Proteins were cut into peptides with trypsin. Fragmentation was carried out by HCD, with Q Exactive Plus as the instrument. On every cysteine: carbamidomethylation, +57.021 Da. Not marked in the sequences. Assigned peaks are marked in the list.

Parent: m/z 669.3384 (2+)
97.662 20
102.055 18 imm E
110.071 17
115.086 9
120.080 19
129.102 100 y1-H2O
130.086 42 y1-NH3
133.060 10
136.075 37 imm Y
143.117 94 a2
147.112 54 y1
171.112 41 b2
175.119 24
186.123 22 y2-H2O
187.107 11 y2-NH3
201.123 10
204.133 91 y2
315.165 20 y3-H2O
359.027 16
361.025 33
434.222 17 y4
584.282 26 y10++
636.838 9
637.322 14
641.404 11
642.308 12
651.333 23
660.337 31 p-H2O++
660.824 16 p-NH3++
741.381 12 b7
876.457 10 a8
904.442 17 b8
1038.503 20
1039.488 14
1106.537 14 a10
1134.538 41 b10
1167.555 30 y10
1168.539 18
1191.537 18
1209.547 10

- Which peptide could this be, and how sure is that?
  {"GIEAN[+0.9840]RVYTEGK": "90%"}

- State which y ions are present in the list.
  y1, y2, y4 and y10.

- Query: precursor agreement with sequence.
  Calculated m/z 669.3384 implies an error of 0.0 ppm.

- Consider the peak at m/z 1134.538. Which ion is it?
  Peak at m/z 1134.538, assigned b10: the first 10 residues (GIEANRVYTE), charge 1+.

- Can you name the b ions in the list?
  b2, b7, b8 and b10.